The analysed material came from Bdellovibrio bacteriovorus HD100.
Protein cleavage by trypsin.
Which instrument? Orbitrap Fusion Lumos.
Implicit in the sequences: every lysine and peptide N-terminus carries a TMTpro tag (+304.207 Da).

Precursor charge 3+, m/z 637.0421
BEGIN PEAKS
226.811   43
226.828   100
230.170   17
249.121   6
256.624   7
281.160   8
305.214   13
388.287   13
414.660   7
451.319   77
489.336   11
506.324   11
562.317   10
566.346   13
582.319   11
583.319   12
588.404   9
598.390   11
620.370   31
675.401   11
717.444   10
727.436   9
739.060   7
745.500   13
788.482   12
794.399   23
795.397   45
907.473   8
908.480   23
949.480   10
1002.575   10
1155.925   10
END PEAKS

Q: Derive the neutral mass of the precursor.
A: 1908.104 Da. Working: subtract the proton mass 1.00728 from the m/z, then multiply by 3.

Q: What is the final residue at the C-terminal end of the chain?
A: It is lysine (K).

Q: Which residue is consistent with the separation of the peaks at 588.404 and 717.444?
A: They sit 129.040 apart, and that matches glutamate (E) (residue mass 129.043).

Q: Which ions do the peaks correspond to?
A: y1 at 451.319; y2 at 566.346; whole tag at 305.214; b5 at 788.482; b2 at 489.336; b7 at 1002.575; b4 at 717.444; b3 at 588.404

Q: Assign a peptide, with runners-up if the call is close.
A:
  IAVEAVDLDIDK 0.99